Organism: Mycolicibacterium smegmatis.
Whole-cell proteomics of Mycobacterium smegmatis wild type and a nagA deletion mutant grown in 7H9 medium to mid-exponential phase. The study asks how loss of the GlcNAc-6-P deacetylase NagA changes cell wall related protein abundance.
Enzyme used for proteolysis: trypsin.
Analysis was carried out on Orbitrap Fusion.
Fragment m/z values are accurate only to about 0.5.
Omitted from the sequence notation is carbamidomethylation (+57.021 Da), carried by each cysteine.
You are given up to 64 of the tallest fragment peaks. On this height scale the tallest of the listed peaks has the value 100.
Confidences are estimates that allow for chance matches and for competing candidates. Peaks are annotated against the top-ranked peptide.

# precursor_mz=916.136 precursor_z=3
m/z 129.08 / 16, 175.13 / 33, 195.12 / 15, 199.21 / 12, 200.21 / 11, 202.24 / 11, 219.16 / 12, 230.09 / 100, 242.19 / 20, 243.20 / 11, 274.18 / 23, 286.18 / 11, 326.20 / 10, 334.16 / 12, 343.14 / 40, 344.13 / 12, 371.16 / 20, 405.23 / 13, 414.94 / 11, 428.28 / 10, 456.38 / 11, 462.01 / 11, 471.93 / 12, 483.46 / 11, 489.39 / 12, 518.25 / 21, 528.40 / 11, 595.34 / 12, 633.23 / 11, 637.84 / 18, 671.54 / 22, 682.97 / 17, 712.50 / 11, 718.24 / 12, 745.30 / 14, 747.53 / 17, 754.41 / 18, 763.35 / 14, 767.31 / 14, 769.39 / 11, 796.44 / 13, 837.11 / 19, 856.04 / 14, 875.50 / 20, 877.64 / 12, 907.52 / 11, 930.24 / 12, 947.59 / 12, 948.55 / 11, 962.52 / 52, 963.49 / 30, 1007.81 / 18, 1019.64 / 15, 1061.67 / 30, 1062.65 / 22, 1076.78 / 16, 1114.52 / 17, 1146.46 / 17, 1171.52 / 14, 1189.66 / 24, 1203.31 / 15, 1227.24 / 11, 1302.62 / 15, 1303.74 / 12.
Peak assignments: [(230.09, "b2"), (962.52, "y8"), (343.14, "b3"), (175.13, "y1"), (963.49, "y8+i"), (1061.67, "y9"), (1189.66, "y10"), (1062.65, "y9+i"), (518.25, "y4"), (875.50, "y7"), (837.11, "y14(2+)"), (1146.46, "y20(2+)"), (747.53, "y6"), (1302.62, "y11"), (1171.52, "b21(2+) or y10-18"), (405.23, "y3"), (1303.74, "y11+i"), (595.34, "y10(2+)"), (930.24, "y16(2+)"), (718.24, "b6"), (286.18, "y2-18"), (456.38, "b4"), (202.24, "a2"), (633.23, "y5"), (326.20, "b3-17")]
Assignment: TQLLM[Oxidation]DAVADKLEIQVSQNDLTER (confidence 0.99)
Mods: oxidation on M5; Formula: C115H196N32O43S; Theoretical neutral mass: 2745.3855 Da; Share of listed intensity explained: 51%; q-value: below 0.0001; Protein match: Trigger factor (tig, A0R199); Organism: Mycolicibacterium smegmatis; Measured neutral mass: 2745.386 Da; Order not fixed by the main ion series: T1-Q2, M5-D6, A7-V8, A9-D10, K11-E13, T22-E23